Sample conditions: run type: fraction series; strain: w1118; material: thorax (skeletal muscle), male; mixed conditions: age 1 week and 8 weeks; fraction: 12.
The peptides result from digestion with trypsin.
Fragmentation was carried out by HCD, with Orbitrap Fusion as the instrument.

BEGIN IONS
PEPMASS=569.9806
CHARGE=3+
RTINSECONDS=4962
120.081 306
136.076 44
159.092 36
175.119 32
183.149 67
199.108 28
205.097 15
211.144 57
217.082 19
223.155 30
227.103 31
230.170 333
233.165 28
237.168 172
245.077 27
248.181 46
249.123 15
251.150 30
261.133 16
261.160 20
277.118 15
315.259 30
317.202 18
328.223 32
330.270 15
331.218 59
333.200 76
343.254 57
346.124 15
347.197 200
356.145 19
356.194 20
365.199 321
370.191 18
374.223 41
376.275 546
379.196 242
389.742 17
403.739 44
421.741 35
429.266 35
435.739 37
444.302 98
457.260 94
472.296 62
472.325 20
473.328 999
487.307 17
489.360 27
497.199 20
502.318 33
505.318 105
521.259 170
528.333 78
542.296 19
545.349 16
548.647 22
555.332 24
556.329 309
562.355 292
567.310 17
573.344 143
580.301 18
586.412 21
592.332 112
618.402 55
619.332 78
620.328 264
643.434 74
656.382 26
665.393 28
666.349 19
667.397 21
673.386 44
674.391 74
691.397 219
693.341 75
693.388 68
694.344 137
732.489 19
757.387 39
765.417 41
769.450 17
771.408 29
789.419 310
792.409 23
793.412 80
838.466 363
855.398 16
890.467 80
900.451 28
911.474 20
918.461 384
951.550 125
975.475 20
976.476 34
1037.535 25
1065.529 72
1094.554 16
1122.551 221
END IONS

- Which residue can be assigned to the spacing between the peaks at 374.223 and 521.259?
  The match is methionine (M) with oxidation: gap 147.036, residue mass 147.035.

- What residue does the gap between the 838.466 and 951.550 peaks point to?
  Peak-to-peak difference 113.084; matches leucine or isoleucine (L/I), residue mass 113.084.

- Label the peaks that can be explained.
  376.275 = y1 +K(tmt); 562.355 = y2 +W; 691.397 = y3 +E; 838.466 = y4 +F; 951.550 = y5 +L; 317.202 = b1 +(tmt)-S; 374.223 = b2 +G; 521.259 = b3 +M(ox); 620.328 = b4 +V; 757.387 = b5 +H; 379.196 = b5++; 435.739 = b6++ +L; 673.386 = y3-H2O; 457.260 = b3-CH4SO; 556.329 = b4-CH4SO; 693.388 = b5-CH4SO; 370.191 = b5-H2O++; 592.332 = a4; 548.647 = p-CH4SO+++; 120.081 = immonium F; 159.092 = immonium W; 230.170 = intact tag

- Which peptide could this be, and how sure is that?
    (tmt)-SGM(ox)VHLFEWK(tmt) - 0.99